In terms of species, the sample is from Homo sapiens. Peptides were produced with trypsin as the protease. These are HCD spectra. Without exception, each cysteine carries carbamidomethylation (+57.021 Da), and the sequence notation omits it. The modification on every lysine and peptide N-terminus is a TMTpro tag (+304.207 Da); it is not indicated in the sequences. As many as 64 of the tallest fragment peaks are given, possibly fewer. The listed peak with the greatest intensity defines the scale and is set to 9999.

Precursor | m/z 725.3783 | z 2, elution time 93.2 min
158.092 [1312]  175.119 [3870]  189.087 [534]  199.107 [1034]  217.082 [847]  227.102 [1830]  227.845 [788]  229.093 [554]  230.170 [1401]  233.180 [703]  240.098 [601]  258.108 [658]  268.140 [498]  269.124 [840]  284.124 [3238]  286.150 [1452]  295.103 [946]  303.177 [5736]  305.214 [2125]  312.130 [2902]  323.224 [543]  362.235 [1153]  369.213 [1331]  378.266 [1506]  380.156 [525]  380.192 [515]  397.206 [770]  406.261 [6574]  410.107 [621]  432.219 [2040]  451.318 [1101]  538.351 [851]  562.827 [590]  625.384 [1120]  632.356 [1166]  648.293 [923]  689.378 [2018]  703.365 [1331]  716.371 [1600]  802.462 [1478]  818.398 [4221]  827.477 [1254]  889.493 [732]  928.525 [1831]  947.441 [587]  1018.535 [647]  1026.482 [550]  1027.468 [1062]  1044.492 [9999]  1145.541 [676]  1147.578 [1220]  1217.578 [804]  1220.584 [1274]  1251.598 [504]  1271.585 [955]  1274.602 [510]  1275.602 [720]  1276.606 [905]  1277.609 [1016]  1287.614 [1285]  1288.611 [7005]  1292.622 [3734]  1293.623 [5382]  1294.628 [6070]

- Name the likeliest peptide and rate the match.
  1. TPEGISEEQR | very strong, 99%

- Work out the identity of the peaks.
  y1-NH3	158.092
y1	175.119
internal SE-CO	189.087
internal PE-CO	199.107
internal SE	217.082
internal PE	227.102
internal EQ-H2O	240.098
internal EQ	258.108
internal PEG	284.124
y2-NH3	286.150
y2	303.177
tag ion	305.214
a1	378.266
internal PEGI	397.206
b1	406.261
y3	432.219
b3	632.356
y5	648.293
b4	689.378
precursor-H2O^2	716.371
b5	802.462
y7	818.398
b6	889.493
y8	947.441
b7	1018.535
y9-H2O	1026.482
y9-NH3	1027.468
y9	1044.492
b8	1147.578

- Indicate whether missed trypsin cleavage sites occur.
  No.

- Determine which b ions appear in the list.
  b1, b3, b4, b5, b6, b7 and b8.

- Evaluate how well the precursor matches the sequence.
  The m/z should be 725.3789 in theory, so the error is -0.8 ppm.